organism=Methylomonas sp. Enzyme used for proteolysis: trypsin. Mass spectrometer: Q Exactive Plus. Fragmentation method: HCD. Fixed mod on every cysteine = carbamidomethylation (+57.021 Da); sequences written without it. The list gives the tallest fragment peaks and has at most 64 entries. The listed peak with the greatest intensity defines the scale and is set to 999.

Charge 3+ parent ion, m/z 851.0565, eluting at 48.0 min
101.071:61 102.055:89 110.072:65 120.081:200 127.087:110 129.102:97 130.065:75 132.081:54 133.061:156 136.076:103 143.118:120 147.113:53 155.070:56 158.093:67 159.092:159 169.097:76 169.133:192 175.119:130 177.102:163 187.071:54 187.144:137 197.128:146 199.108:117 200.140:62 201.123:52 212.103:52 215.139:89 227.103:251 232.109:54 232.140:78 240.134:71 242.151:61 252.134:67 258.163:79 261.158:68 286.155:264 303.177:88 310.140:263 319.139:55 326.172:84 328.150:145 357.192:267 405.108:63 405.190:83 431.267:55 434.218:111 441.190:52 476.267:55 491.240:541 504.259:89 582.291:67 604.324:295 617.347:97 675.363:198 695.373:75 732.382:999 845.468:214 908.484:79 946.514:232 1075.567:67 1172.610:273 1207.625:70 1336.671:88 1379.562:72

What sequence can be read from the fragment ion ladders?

Precursor m/z 851.0565 at 3+ works out to 2550.148 Da neutral mass.

y ladder (C-terminus first), start = water + proton (19.018):
y1 175.119: +156.101 = R
y2 232.140: +57.021 = G
y3 303.177: +71.037 = A
y4 434.218: +131.041 = M
y5 491.240: +57.022 = G
y6 604.324: +113.084 = L/I
y7 675.363: +71.039 = A
y8 732.382: +57.019 = G
y9 845.468: +113.086 = L/I
y10 946.514: +101.046 = T
y11 1075.567: +129.053 = E
y12 1172.610: +97.043 = P
From the final y ion to the full peptide (MH+): 1378.54 = unidentified residues

b series | from N-terminus | start H+ (1.007):
b2 286.155: +285.148 = possibly E + R, or V + W (order not shown)
b3 357.192: +71.037 = A
b4 504.259: +147.067 = F
b5 617.347: +113.088 = L/I
b? 1379.562: +762.215 = unidentified residues

Result: <gap 285.148>AFL<gap 762.215>PETLGALGMAGR, incomplete where a mass is shown. Each L may be isoleucine.

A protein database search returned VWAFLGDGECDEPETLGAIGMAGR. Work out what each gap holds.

VW accounts for the 285.148 gap (calc. 285.148).
GDGEC(+57.02)DE accounts for the 762.215 gap (calc. 762.213).
Calculated mass 2550.152 Da; observed 2550.148 Da.

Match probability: 99%
Fragment annotation:
- 102.055: imm(E)
- 120.081: imm(F)
- 158.093: y1-NH3
- 159.092: imm(W)
- 175.119: y1
- 187.071: internal-GE
- 187.144: internal-TL-CO
- 197.128: internal-TL-H2O
- 199.108: internal-EP-CO
- 215.139: internal-TL
- 227.103: internal-EP
- 232.140: y2
- 242.151: internal-LGA
- 258.163: a2
- 261.158: internal-FL
- 286.155: b2
- 303.177: y3
- 310.140: internal-PET-H2O
- 328.150: internal-PET
- 357.192: b3
- 405.108: internal-ECD
- 405.190: internal-WAF
- 434.218: y4
- 476.267: a4
- 491.240: y5
- 504.259: b4
- 604.324: y6
- 617.347: b5
- 675.363: y7
- 732.382: y8
- 845.468: y9
- 946.514: y10
- 1075.567: y11
- 1172.610: y12
- 1379.562: b12